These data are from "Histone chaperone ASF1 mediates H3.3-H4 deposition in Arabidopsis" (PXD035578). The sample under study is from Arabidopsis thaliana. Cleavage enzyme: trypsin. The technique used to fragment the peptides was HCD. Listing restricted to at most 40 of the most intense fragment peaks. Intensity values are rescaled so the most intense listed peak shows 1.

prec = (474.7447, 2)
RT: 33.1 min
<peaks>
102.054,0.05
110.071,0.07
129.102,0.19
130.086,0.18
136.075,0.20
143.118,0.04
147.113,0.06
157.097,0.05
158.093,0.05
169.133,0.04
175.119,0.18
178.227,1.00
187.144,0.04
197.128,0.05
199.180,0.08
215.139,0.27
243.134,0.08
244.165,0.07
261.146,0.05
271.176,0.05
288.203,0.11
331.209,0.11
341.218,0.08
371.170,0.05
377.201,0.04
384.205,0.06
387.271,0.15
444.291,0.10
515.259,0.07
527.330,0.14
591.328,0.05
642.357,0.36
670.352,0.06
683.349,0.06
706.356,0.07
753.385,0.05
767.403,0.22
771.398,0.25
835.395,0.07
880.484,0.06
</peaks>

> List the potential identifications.
LEDM[Oxidation]IGVR, 0.99

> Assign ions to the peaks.
* 175.12 = y1 +R
* 331.21 = y3 +GV
* 444.29 = y4 +I
* 591.33 = y5 +M[Oxidation]
* 706.36 = y6 +D
* 835.40 = y7 +E
* 243.13 = b2 +LE
* 158.09 = y1-17
* 527.33 = y5-64
* 642.36 = y6-64
* 771.40 = y7-64
* 215.14 = a2
* 102.05 = imm. E

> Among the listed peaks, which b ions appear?
b2.

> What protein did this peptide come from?
Developmental protein SEPALLATA 2 (SEP2, P29384), residues 172 to 179 (not unique: other genes encoding it, 2).

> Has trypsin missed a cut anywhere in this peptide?
It has none.